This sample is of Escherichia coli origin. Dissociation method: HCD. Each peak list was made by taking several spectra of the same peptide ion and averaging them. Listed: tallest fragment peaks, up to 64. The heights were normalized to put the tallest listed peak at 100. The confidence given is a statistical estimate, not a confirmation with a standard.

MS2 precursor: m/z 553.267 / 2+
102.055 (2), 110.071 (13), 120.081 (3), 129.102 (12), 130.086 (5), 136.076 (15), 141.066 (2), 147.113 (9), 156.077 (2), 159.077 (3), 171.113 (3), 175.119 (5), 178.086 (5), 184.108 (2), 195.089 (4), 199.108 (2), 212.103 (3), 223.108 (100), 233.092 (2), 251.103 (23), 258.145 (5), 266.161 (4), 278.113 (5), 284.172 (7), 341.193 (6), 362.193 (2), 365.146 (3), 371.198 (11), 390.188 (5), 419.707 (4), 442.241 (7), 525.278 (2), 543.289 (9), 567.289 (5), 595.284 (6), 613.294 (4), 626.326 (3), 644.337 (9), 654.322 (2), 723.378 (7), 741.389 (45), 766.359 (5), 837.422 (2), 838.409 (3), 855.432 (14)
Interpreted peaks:
223.108  a2
741.389  y7
251.103  b2
136.076  Imm-Y
855.432  y8
110.071  Imm-H
129.102  y1-H2O
371.198  y7 2+
147.113  y1
644.337  y6
543.289  y5
284.172  y2
442.241  y4
723.378  y7-H2O
341.193  y3
595.284  internal PTTTGH
278.113  internal YN
130.086  y1-NH3
419.707  y8-NH3 2+
266.161  y2-H2O
195.089  internal GH
212.103  internal NP
171.113  internal PT-CO
626.326  y6-H2O
159.077  internal TG
838.409  y8-NH3
365.146  b3
525.278  y5-H2O
199.108  internal PT
141.066  internal TG-H2O
837.422  y8-H2O
362.193  y7-H2O 2+
233.092  b2-H2O
184.108  internal NP-CO
Interpretation: SYNPTTTGHK
How sure: high
Close rivals: -
Share of listed intensity explained: 89% | Bond coverage: 8 of 9 | Source protein: Acetolactate synthase isozyme 3 large subunit (ilvI, P00893) | Location: 184-193 | Order not shown by the fragments: S1-Y2